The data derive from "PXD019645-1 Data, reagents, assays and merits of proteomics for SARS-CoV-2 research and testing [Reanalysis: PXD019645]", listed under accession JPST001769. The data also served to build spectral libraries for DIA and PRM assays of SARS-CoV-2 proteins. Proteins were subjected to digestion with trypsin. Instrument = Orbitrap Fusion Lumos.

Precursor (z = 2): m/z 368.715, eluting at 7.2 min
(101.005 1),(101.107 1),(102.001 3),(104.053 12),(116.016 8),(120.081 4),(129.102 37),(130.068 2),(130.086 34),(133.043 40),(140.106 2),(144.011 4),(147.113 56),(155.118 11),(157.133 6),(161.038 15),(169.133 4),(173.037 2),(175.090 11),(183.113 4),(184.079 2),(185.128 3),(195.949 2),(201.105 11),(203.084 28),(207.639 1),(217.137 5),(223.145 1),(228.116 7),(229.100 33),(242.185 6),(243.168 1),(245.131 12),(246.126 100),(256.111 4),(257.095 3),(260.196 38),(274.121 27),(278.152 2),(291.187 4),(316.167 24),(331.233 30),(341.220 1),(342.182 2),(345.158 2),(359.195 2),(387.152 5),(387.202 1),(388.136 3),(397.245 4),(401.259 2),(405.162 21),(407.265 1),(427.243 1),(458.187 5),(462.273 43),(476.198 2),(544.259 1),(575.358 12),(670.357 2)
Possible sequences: no confident match